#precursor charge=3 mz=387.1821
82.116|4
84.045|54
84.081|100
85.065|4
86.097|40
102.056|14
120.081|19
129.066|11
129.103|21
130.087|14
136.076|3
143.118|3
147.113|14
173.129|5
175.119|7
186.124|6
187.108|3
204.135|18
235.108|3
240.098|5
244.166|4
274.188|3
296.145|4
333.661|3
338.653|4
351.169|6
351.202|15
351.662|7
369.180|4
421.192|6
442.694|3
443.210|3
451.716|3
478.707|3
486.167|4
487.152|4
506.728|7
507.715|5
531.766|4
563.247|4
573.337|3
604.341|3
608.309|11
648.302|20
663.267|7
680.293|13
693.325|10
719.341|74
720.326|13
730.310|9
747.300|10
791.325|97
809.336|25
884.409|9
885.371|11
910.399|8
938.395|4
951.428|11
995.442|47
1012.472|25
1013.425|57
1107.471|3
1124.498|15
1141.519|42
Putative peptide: EQATLIDFGK with a calcium ion in place of two protons (+37.947 Da); the site is not settled - 0.40; alternatively none of these - 0.60
Fragment matches: y1+ = 147.113, y2+ = 204.135, y3+ = 351.202, y8++ = 451.716, b7+ = 809.336, b9+ = 1013.425, y1-H2O+ = 129.103, y1-NH3+ = 130.087, y2-H2O+ = 186.124, y2-NH3+ = 187.108, y4-H2O+ = 486.167, y4-NH3+ = 487.152, y8-NH3++ = 443.210, y9-H2O+ = 1012.472, b2-H2O+ = 240.098, b7-H2O+ = 791.325, b8-H2O+ = 938.395, a1+ = 102.056, immonium E-H2O = 84.045, immonium K-NH3 = 84.081, immonium L/I = 86.097, immonium F = 120.081

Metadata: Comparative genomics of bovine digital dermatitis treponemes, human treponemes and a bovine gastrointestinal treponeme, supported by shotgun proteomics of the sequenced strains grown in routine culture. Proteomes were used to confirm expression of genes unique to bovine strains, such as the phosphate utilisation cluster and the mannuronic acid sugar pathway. Sample conditions: organism: Treponema phagedenis; material: cell pellet. Digestion of the proteins employed trypsin. Tandem mass spectra were obtained on Q Exactive.